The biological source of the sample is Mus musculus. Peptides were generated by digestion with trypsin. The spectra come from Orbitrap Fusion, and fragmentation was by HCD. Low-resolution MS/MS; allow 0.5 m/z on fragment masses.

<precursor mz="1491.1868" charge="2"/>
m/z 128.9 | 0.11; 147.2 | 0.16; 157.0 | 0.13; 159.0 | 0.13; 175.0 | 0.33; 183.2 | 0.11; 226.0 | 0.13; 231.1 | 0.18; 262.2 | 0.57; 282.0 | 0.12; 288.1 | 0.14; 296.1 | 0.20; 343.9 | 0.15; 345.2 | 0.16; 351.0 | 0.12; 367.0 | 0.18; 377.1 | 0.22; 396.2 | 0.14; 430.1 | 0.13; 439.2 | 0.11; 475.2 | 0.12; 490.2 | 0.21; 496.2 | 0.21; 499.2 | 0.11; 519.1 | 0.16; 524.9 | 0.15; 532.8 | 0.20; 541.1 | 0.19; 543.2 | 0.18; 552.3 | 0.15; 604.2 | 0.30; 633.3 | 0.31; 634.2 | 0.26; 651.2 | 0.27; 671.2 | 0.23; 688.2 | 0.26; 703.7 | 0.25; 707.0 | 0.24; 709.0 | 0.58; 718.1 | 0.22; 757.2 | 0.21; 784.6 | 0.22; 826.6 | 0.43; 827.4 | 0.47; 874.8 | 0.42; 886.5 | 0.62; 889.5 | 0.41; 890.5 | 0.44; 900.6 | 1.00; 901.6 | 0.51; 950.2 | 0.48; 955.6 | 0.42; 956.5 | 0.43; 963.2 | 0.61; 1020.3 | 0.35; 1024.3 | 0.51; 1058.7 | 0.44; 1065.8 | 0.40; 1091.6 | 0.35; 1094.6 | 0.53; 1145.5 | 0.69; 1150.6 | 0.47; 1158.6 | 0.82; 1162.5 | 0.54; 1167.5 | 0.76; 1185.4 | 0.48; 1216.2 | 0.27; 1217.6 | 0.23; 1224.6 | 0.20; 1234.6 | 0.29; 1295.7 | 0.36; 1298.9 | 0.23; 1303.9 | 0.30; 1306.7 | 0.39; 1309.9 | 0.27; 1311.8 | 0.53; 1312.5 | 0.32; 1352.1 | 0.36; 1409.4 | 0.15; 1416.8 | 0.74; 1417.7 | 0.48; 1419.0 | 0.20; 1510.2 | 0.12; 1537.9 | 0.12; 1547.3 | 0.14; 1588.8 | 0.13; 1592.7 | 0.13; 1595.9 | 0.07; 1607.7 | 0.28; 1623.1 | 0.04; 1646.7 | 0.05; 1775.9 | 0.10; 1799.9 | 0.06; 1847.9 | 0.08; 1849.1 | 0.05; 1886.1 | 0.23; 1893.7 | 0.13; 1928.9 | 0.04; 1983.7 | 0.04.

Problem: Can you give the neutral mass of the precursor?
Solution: The neutral mass is 2980.359 Da, from (m/z − 1.00728) × 2.

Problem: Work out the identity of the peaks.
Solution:
175.0 y(1)
231.1 b(2)
262.2 y(2)
377.1 y(3)
490.2 y(4)
604.2 y(5)
956.5 y(8)
1091.6 b(9)
1145.5 b(10)-NH3
1162.5 b(10)
1167.5 y(10)
1295.7 y(12)
1607.7 y(15)

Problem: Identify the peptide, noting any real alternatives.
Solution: TELFSQEQQAPDPSQGAPNTNHNLDSR - 99%